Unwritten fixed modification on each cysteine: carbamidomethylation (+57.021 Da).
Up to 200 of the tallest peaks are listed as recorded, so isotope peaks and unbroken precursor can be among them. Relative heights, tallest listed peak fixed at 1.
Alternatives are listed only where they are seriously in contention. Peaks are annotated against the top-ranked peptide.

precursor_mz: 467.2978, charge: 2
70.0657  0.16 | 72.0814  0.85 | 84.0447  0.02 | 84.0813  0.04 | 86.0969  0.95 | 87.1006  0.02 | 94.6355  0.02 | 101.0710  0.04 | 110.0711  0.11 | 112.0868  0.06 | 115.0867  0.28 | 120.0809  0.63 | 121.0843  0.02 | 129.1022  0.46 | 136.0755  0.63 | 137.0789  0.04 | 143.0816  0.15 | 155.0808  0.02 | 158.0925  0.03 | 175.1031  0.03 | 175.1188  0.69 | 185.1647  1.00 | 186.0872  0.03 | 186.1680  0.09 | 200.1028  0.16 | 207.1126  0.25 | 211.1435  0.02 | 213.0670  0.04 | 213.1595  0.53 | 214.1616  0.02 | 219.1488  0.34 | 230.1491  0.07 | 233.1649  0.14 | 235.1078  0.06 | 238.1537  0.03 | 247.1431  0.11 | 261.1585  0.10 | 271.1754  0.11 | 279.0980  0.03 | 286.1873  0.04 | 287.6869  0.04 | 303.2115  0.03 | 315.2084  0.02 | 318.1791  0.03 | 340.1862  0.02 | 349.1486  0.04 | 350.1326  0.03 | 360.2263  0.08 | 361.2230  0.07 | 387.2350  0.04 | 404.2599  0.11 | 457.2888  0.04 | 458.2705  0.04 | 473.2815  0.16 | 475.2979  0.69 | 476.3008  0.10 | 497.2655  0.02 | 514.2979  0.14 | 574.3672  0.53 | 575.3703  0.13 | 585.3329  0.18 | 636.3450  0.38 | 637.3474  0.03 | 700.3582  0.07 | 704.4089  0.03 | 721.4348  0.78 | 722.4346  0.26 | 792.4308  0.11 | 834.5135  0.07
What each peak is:
m/z 175.1188: y1
m/z 303.2115: y2
m/z 404.2599: y3
m/z 475.2979: y4
m/z 238.1537: y4++
m/z 574.3672: y5
m/z 287.6869: y5++
m/z 721.4348: y6
m/z 361.2230: y6++
m/z 834.5135: y7
m/z 213.1595: b2
m/z 360.2263: b3
m/z 158.0925: y1-NH3
m/z 286.1873: y2-NH3
m/z 387.2350: y3-NH3
m/z 457.2888: y4-H2O
m/z 458.2705: y4-NH3
m/z 704.4089: y6-NH3
m/z 185.1647: a2
m/z 219.1488: int(FV-CO)
m/z 230.1491: int(TK)
m/z 233.1649: int(LF-CO)
m/z 247.1431: int(FV)
m/z 261.1585: int(LF)
m/z 318.1791: int(FVA)
m/z 72.0814: V immonium
m/z 84.0813: K-NH3 immonium
m/z 86.0969: L/I immonium
m/z 112.0868: R-NH3 immonium
m/z 120.0809: F immonium
m/z 87.1006: L/I immonium isotope
m/z 121.0843: F immonium isotope
m/z 186.1680: a2 isotope
m/z 214.1616: b2 isotope
m/z 476.3008: y4 isotope
m/z 575.3703: y5 isotope
m/z 722.4346: y6 isotope
Matches: {"VLFVATKR": "very high, 99%"}
Modified residues: none
Chemical formula: C44H76N12O10
Calculated mass: 932.5807 Da
Share of listed intensity explained: 69%
Neutral mass: 932.581 Da
Order not fixed by the main ion series: none

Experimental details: The analysed material came from Hyphomicrobium sp. MC8b. Recorded for this sample: strain: MC8b; material: cells; medium: mineral minimal medium; time: exponential phase; genome: PRJEB40967. enzyme=trypsin. What were the spectra measured on? Q Exactive HF.